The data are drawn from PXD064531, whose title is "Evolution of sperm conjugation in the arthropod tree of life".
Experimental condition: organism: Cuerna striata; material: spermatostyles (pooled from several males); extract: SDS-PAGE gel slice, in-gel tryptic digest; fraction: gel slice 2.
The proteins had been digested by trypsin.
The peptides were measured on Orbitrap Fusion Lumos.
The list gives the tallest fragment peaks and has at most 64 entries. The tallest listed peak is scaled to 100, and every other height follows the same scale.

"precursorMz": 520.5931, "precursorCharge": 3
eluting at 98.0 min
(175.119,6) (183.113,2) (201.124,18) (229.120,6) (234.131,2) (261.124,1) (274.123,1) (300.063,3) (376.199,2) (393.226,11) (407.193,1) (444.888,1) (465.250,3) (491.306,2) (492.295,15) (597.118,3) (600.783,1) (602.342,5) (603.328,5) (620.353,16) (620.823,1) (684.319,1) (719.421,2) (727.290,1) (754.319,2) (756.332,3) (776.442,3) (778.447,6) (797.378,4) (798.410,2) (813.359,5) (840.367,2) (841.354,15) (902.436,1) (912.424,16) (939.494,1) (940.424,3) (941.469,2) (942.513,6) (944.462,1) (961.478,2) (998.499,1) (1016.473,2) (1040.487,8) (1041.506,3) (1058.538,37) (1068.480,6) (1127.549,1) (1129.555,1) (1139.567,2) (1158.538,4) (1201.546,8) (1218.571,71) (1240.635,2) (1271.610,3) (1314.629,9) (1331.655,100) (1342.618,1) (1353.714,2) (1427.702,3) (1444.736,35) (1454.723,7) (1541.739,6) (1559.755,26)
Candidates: unknown
Precursor neutral mass: 1558.757 Da